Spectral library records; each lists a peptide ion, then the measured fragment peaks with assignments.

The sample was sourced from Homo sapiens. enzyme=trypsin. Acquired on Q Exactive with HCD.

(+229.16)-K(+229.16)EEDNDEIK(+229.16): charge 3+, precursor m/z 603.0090
173.149	14	?
175.119	11	?
188.159	12	?
230.170	100	cleaved tag
248.180	27	?
344.741	17	?
358.738	17	b2(2+)
376.275	82	y1
387.702	11	?
409.261	19	?
423.258	11	b3(2+)
444.780	12	?
447.312	19	?
468.238	43	?
480.774	70	b4(2+)
489.360	35	y2
503.755	28	?
516.334	49	?
525.751	11	?
537.795	13	b5(2+)
539.747	38	?
561.267	15	?
595.308	78	b6(2+)
597.001	14	precursor-H2O(3+)
597.334	17	precursor-NH3(3+)
600.391	14	y3-H2O
618.401	31	y3
659.829	40	b7(2+)
680.344	15	?
733.430	13	y4
816.941	17	?
817.429	15	?
818.435	23	?
825.442	34	?
825.941	64	?
847.470	22	y5
1035.482	11	?
1189.608	15	b6
1492.754	15	?
1498.768	17	?
ID confidence: 0.99

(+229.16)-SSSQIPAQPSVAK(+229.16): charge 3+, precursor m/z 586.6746
136.076	7	?
141.102	12	int. PA-CO
169.097	23	int. PA
175.119	11	?
185.092	8	int. PS
186.124	13	?
230.170	42	cleaved tag
248.181	27	?
277.696	6	?
283.684	8	?
297.156	27	int. PAQ
297.682	13	?
329.239	11	?
333.199	6	?
361.710	5	?
376.276	31	y1
404.234	5	b2
420.761	8	y6-H2O(2+)
428.307	24	?
429.304	9	y2-H2O
447.313	45	y2
457.297	25	?
473.256	7	b3-H2O
491.265	15	b3
508.294	11	?
546.381	16	y3
575.343	10	?
591.330	24	a4
601.315	10	b4-H2O
603.322	12	?
618.325	6	?
619.325	100	b4
633.413	23	y4
704.414	21	a5
730.466	69	y5
732.409	56	b5
745.386	6	?
900.503	6	b7
908.445	6	?
1094.511	5	?
ID confidence: 0.99

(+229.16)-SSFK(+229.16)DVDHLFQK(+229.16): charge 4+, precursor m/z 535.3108
120.081	17	F immonium
136.076	6	?
167.055	4	?
175.119	5	?
186.153	5	?
230.170	46	cleaved tag
248.181	40	?
299.062	15	?
309.223	10	?
323.220	4	?
365.239	5	?
376.275	37	y1
414.291	8	?
415.037	6	?
443.583	4	?
449.278	6	?
449.587	4	?
454.783	5	b4(2+)
458.918	10	b8(3+)
487.308	12	y2-NH3
494.307	8	?
504.334	26	y2
505.818	7	?
508.306	6	?
508.805	7	?
512.297	40	b5(2+)
561.832	7	b6(2+)
570.346	5	?
583.352	5	?
618.845	9	?
619.345	100	b7(2+)
642.375	4	?
651.404	31	y3
661.065	4	?
662.401	5	?
673.876	6	?
687.875	7	b8(2+)
764.489	5	y4
868.472	6	?
1082.565	12	?
ID confidence: 0.99

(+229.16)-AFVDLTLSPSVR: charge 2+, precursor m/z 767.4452
120.081	15	F immonium
136.076	8	?
158.093	9	y1-NH3
175.119	49	y1
185.092	9	int. SP
188.160	9	?
230.170	100	cleaved tag
248.181	22	?
257.161	9	y2-NH3
273.213	32	a1
301.208	54	b1
376.276	19	?
420.281	15	a2
441.246	34	y4-NH3
448.276	41	b2
458.272	20	y4
519.350	8	a3
528.277	8	y5-NH3
545.305	12	y5
547.345	21	b3
658.389	9	y6
662.372	88	b4
758.441	8	precursor-H2O(2+)
759.438	14	y7
775.455	25	b5
828.496	8	?
858.494	18	b6-H2O
872.521	75	y8
876.504	31	b6
987.548	25	y9
989.588	10	b7
1058.609	9	b8-H2O
1076.620	15	b8
1086.616	17	y10
1233.685	27	y11
1304.724	16	?
1375.759	21	?
1376.760	38	?
1378.767	28	?
1379.768	36	?
ID confidence: 0.99